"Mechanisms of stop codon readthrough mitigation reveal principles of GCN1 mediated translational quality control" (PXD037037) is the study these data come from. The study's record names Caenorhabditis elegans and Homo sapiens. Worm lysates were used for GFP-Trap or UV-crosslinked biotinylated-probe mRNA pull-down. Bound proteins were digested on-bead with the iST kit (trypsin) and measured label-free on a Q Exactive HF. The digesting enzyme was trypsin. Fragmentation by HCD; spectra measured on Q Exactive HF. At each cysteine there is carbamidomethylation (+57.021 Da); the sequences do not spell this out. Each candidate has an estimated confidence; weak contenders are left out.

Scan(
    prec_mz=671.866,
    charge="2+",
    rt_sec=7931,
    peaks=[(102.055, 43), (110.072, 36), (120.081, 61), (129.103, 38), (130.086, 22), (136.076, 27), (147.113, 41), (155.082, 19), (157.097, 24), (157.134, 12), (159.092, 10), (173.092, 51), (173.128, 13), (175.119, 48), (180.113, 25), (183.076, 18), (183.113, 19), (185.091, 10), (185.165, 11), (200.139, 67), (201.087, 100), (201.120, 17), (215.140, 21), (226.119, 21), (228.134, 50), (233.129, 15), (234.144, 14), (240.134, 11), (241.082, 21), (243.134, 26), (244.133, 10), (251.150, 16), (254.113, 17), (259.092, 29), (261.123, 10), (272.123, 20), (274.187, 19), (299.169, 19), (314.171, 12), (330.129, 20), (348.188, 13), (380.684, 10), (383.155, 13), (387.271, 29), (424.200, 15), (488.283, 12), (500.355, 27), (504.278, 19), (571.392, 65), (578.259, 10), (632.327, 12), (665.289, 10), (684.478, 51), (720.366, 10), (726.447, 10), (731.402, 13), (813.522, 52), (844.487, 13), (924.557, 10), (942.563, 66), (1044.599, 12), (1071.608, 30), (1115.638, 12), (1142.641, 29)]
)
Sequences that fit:
1) EAAEEEIALLVR 0.99
Mods: none
Calculated monoisotopic mass: 1341.7140 Da
Share of listed intensity explained: 51%
Bonds covered: 10 of 11
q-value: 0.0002
Taxon: Caenorhabditis elegans
Precursor neutral mass: 1341.717 Da
Stretches of unproven order: E1-A2
Peaks accounted for:
* 102.055 = a1
* 173.092 = a2
* 175.119 = y1
* 183.076 = b2-H2O
* 201.087 = b2
* 215.140 = internal-EI-CO
* 241.082 = internal-EE-H2O
* 243.134 = internal-EI
* 254.113 = b3-H2O
* 259.092 = internal-EE
* 272.123 = b3
* 274.187 = y2
* 314.171 = internal-EIA
* 330.129 = internal-AEE
* 383.155 = b4-H2O
* 387.271 = y3
* 500.355 = y4
* 571.392 = y5
* 684.478 = y6
* 813.522 = y7
* 924.557 = y8-H2O
* 942.563 = y8
* 1071.608 = y9
* 1142.641 = y10
Probable second peptide in the scan: NLASLIVQGVSNK [z=2] - y1 147.113, b2 228.134, b3 299.169, y3 348.188, y5 504.278, y7 731.402, y8 844.487, y10 1044.599, y11 1115.638